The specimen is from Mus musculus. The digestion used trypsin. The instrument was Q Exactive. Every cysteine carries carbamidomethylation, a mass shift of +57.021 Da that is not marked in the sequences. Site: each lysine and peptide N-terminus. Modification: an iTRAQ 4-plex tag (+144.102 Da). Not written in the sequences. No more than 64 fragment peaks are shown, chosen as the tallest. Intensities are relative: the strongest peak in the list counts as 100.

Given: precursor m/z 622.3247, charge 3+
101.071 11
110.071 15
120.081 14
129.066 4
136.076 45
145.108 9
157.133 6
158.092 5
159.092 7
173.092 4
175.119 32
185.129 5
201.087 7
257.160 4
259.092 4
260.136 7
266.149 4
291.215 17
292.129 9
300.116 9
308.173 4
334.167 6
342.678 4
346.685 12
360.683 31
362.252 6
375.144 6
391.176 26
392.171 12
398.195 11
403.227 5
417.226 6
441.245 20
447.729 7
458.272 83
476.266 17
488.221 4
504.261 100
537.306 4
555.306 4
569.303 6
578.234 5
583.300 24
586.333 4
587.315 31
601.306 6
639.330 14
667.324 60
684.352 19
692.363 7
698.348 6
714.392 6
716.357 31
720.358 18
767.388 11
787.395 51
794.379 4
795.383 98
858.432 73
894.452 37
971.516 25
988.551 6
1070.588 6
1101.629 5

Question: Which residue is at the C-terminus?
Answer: Arginine, R.

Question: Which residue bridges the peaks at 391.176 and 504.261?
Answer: The spacing comes out at 113.085. That corresponds to leucine or isoleucine (L/I), residue mass 113.084.

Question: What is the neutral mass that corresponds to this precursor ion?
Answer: 1863.952 Da, the result of (m/z minus 1.00728) times 3.

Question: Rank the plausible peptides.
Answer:
1. DMLYQVLAAEEPSVR (firm)

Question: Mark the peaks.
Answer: 175.12: y1; 458.27: y4; 587.32: y5; 716.36: y6; 787.40: y7; 858.43: y8; 971.52: y9; 1070.59: y10; 260.14: b1; 391.18: b2; 504.26: b3; 667.32: b4; 795.38: b5; 894.45: b6; 158.09: y1-NH3; 257.16: y2-NH3; 441.25: y4-NH3; 569.30: y5-H2O; 698.35: y6-H2O; 476.27: a3; 639.33: a4; 767.39: a5; 157.13: LA-CO internal; 173.09: AE-CO internal; 185.13: LA internal; 201.09: AE internal; 259.09: EE internal; 292.13: YQ internal; 101.07: imm Q; 136.08: imm Y; 145.11: tag ion

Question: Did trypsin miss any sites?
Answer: Missed sites: 0.

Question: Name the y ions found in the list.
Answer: y1, y4, y5, y6, y7, y8, y9 and y10.